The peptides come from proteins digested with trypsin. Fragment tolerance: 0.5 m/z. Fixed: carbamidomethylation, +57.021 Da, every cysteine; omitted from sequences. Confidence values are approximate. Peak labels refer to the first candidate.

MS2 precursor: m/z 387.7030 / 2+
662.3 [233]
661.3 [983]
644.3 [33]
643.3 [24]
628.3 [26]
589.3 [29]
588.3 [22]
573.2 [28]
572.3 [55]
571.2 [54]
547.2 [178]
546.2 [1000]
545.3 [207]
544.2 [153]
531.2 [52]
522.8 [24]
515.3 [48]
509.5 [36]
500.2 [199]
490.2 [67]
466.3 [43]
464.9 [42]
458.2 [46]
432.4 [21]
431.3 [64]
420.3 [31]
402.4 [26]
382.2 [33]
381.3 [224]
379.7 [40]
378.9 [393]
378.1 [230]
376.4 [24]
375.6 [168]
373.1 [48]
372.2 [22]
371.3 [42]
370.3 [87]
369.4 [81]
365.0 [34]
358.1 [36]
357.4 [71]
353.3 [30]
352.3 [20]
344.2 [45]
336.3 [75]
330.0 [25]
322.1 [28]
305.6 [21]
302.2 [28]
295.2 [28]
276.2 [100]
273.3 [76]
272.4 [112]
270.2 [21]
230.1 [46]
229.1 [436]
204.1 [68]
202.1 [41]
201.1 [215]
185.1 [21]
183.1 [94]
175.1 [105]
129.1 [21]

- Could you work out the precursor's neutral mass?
  Subtract 1.00728 from the m/z and multiply the result by 2: 773.391 Da.

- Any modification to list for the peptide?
  No, there is none to report.

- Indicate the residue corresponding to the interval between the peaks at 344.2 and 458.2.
  The separation is 114.0, consistent with asparagine (N) at residue mass 114.0.

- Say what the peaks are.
  204.1 -> y2 +GK, 431.3 -> y4 +NL, 546.2 -> y5 +D, 661.3 -> y6 +D, 229.1 -> b2 +ID, 344.2 -> b3 +D, 458.2 -> b4 +N, 571.2 -> b5 +L, 628.3 -> b6 +G, 643.3 -> y6-H2O, 644.3 -> y6-NH3, 201.1 -> a2, 378.9 -> precursor-H2O++, 432.4 -> y4 isotope, 547.2 -> y5 isotope, 662.3 -> y6 isotope

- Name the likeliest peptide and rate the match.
  IDDNLGK, confident, 99%

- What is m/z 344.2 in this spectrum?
  That's b3 at m/z 344.2, in other words the first 3 residues (IDD), charge 1+.

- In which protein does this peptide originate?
  Succinate dehydrogenase [ubiquinone] iron-sulfur subunit, mitochondrial (A0A8W8KI85), residues 116 to 122; the same sequence is also encoded elsewhere (other genes: 7).

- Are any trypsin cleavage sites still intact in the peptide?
  Missed cleavages: none.